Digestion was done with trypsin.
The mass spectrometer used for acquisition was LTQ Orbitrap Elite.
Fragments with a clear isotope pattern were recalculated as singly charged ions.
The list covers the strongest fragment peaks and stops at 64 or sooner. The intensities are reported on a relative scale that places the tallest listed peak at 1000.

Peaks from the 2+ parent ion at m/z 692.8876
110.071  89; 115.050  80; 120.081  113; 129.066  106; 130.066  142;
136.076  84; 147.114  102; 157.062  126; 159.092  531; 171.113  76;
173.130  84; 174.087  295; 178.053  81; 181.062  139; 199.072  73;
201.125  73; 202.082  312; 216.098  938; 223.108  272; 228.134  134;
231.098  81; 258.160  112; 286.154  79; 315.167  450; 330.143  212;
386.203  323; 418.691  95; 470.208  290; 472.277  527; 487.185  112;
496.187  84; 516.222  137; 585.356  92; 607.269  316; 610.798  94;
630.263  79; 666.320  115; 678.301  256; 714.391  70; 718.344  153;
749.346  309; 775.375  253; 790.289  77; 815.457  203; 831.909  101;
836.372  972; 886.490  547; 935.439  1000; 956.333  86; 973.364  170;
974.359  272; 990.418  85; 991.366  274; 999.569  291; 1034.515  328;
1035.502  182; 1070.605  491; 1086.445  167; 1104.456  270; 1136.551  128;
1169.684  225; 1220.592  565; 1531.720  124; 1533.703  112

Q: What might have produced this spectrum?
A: SQVAIATELPLDK
Estimated confidence: very high, 99%

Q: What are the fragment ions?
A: 216.098 (b2), 886.490 (y8), 472.277 (y4), 1070.605 (y10), 315.167 (b3), 386.203 (b4), 999.569 (y9), 1169.684 (y11), 815.457 (y7), 147.114 (y1), 585.356 (y5), 199.072 (b2-NH3), 714.391 (y6)

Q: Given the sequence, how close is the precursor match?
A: The m/z should be 692.8877 in theory, so the error is -0.2 ppm.

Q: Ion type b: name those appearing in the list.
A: b2, b3 and b4.